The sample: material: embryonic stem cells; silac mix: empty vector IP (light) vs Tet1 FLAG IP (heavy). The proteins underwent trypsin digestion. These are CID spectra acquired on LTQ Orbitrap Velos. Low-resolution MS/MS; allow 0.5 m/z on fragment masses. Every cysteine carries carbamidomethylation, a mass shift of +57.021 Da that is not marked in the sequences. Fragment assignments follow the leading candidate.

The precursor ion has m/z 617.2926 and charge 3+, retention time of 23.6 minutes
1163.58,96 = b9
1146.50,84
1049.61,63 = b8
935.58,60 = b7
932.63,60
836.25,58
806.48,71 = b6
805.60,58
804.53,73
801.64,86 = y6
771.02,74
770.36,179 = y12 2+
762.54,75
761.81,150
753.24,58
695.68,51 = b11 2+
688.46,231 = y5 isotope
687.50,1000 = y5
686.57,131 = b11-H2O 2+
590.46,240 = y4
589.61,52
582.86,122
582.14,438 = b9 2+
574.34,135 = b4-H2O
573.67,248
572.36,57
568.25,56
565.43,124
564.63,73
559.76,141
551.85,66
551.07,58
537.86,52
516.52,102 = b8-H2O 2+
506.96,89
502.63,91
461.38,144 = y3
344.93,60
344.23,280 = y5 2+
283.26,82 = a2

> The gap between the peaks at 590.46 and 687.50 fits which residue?
Here the gap is 97.04, a match for proline (P) with its residue mass of 97.05.

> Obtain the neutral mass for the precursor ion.
By the relation M = (m/z − 1.00728) × 3, M is 1848.856 Da.

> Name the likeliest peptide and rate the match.
1. YFDR(+10.01)VDENNPEYLR(+10.01) (prob. 99%)

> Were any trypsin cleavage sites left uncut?
Zero missed sites.

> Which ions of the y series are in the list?
y3, y4, y5, y6 and y12.